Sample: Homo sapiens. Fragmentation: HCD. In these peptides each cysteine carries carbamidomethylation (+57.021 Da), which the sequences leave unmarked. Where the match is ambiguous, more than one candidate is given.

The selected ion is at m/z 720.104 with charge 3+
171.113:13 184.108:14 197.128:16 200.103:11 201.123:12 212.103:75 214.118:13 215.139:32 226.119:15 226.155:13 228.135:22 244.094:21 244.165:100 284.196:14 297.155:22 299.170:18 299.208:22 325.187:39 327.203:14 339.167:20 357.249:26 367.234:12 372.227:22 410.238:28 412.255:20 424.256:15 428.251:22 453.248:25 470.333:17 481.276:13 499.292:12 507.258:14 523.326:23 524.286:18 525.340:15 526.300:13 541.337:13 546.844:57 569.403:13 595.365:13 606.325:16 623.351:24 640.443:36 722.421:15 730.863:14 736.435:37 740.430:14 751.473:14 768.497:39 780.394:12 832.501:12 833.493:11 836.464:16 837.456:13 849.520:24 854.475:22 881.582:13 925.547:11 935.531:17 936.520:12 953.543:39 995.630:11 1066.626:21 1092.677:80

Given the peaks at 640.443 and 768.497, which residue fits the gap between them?
Subtraction gives 128.054, which matches the residue mass of glutamine (Q) (128.059).

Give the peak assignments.
171.113: AV internal
184.108: PN-CO internal
197.128: TI-H2O internal
200.103: AQ internal
201.123: VT internal
212.103: PN internal
214.118: GGV internal
215.139: TI internal
226.155: y2-H2O
228.135: b2
244.165: y2
284.196: AVL internal
299.170: QAV internal
299.208: a3
325.187: LPN internal
327.203: b3
357.249: y3
367.234: GVLP internal
410.238: b4-H2O
412.255: IQAV internal
424.256: VLPN internal
428.251: b4
453.248: PNIQ internal
470.333: y4
523.326: b5-H2O
524.286: PNIQA internal
541.337: b5
546.844: y10 2+
569.403: y5
623.351: PNIQAV internal
640.443: y6
722.421: b7-H2O
740.430: b7
751.473: y7-NH3
768.497: y7
836.464: b9-H2O
837.456: b9-NH3
854.475: b9
881.582: y8
925.547: a10
935.531: b10-H2O
936.520: b10-NH3
953.543: b10
995.630: y9
1066.626: b11
1092.677: y10

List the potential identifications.
(+42.01)-GKVTIAQGGVLPNIQAVLLPK
Match confidence: 99%

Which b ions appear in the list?
b2, b3, b4, b5, b7, b9, b10 and b11.

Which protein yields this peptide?
Histone H2A type 1-D (H2AC7, P20671), residues 99 to 119; it is shared, with other genes numbering 6.